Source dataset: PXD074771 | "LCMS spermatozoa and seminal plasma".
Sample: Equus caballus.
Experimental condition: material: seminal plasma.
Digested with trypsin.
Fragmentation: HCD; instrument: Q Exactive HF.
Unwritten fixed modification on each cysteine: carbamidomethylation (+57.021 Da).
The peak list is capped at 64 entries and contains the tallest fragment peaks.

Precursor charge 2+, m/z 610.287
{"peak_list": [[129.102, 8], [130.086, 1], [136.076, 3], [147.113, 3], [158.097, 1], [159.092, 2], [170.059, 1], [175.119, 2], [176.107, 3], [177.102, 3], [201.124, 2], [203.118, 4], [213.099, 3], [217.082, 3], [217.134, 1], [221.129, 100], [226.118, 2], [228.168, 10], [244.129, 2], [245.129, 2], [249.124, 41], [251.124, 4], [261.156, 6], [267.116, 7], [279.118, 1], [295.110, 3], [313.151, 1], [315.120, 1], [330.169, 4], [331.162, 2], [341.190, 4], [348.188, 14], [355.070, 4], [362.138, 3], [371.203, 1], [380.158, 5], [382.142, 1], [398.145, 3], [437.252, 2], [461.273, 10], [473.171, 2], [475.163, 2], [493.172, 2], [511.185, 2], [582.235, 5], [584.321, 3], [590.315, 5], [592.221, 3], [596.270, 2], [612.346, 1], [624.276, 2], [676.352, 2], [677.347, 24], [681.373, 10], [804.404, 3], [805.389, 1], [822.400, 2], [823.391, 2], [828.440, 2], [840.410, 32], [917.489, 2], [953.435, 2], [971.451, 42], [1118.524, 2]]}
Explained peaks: 147.113: y1 +K, 261.156: y2 +N, 348.188: y3 +S, 461.273: y4 +L, 590.315: y5 +E, 677.347: y6 +S, 840.410: y7 +Y, 971.451: y8 +M, 1118.524: y9 +F, 249.124: b2 +TF, 129.102: y1-H2O, 130.086: y1-NH3, 244.129: y2-NH3, 331.162: y3-NH3, 330.169: y6-H2O^2+, 822.400: y7-H2O, 823.391: y7-NH3, 953.435: y8-H2O, 221.129: a2, 201.124: internal LS, 217.082: internal SE, 267.116: internal MY-CO, 279.118: internal FM, 295.110: internal MY, 382.142: internal MYS, 511.185: internal MYSE, 136.076: imm Y
Top hit: TFMYSELSNK
Confidence: 99%
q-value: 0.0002
From protein: A-kinase anchoring protein 4 (AKAP4, F6Y5Z4)
Location: 292-301
Protein's organism: Equus caballus
Neutral mass: 1218.559 Da